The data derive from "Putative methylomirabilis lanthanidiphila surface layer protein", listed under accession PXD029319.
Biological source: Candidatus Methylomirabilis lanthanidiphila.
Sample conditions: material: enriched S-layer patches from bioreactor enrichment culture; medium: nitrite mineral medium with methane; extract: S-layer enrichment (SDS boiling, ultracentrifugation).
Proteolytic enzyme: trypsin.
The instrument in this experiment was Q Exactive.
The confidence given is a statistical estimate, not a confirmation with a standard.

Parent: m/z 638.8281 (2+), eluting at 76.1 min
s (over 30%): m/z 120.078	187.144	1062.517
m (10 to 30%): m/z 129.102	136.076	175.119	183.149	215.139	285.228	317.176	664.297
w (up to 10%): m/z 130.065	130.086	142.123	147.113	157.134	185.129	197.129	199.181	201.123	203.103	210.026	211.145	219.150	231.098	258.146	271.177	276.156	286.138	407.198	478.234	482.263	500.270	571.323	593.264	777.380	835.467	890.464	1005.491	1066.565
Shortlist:
1) TIGDLIADAMEK (99%)
PTMs: none
Molecular formula: C54H93N13O20S
Explained intensity: 60%
Cleavages seen: 10 of 11
Protein match: Chaperonin GroEL (groEL, A0A564ZLJ9)
Protein's organism: Candidatus Methylomirabilis
Observed mass: 1275.642 Da
Annotation: 129.10 = y1-H2O; 130.09 = y1-NH3; 147.11 = y1; 157.13 = int IA-CO; 185.13 = int IA; 187.14 = a2; 197.13 = b2-H2O; 215.14 = b2; 258.15 = y2-H2O; 276.16 = y2; 286.14 = int IGD; 407.20 = y3; 478.23 = y4; 482.26 = b5-H2O; 500.27 = b5; 593.26 = y5; 664.30 = y6; 777.38 = y7; 890.46 = y8; 1005.49 = y9; 1062.52 = y10